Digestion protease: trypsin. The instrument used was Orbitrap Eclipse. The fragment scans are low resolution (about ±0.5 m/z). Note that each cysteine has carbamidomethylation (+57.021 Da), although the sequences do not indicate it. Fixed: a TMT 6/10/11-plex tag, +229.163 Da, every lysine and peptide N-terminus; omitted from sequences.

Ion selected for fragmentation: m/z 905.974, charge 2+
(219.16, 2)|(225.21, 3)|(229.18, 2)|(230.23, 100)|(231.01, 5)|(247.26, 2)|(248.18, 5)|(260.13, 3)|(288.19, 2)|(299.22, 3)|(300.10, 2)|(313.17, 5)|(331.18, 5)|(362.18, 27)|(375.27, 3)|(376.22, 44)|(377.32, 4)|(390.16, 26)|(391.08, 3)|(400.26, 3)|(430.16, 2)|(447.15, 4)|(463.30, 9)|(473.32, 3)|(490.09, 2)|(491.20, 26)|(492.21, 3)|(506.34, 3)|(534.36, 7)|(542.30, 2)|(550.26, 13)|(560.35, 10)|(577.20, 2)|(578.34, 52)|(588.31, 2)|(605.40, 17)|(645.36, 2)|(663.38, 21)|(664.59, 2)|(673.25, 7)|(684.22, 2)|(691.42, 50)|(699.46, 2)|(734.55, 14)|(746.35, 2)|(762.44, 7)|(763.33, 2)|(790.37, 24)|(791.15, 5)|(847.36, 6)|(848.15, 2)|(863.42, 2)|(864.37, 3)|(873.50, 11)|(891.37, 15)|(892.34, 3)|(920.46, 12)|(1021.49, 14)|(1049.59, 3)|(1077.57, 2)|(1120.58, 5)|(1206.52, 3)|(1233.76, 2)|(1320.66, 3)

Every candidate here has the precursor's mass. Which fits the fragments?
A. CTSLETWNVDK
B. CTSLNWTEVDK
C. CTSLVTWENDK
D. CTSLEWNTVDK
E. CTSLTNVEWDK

CTSLVTWENDK, option C.

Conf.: 0.99
Labelled peaks: 362.18 a1; 376.22 y1; 377.32 y1+i; 390.16 b1; 391.08 b1+i; 463.30 a2; 491.20 b2 or y2; 550.26 a3; 560.35 b3-H2O; 578.34 b3; 588.31 y3-NH3; 605.40 y3; 663.38 a4; 673.25 b4-H2O; 691.42 b4; 734.55 y4; 762.44 a5; 790.37 b5; 863.42 a6; 873.50 b6-H2O; 891.37 b6; 892.34 b6+i; 920.46 y5; 1021.49 y6; 1049.59 a7; 1077.57 b7; 1120.58 y7; 1206.52 b8; 1233.76 y8